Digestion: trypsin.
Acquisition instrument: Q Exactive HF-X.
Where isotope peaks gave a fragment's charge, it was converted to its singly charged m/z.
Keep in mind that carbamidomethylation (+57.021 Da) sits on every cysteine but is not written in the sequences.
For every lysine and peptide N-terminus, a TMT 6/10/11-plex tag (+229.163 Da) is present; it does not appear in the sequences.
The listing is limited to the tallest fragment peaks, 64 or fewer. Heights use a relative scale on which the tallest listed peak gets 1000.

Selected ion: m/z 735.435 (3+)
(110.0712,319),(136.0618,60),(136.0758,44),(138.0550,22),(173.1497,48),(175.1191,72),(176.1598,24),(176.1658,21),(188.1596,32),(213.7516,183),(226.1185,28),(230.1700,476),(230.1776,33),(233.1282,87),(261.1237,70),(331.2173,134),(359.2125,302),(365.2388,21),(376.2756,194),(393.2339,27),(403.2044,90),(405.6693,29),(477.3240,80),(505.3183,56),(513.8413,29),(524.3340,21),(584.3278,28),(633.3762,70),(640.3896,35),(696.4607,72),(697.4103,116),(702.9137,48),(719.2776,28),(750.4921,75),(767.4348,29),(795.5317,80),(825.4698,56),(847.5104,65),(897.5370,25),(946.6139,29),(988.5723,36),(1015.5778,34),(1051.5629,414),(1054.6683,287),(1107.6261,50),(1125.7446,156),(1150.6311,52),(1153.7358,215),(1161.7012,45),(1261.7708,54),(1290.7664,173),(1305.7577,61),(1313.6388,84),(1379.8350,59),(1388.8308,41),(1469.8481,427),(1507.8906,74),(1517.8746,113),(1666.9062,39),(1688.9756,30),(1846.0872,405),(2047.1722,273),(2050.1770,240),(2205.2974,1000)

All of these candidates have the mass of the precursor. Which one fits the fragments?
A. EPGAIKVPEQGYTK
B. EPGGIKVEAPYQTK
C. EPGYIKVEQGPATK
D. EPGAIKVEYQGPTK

Candidate A: EPGAIKVPEQGYTK.

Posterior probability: 0.99
Annotation:
tag ion	230.1700
y7	1051.5629
y13	1846.0872
b1	359.2125
b6	1054.6683
b7	1153.7358
y1	376.2756
a7	1125.7446
a1	331.2173
b5	697.4103
y2	477.3240
int(PGAIKV)	795.5317
b10	1507.8906
int(PGAIK)	696.4607
b9	1379.8350
y5	825.4698
y8	1150.6311
imm. Y	136.0758
y3	640.3896
b4	584.3278
int(PGA)	226.1185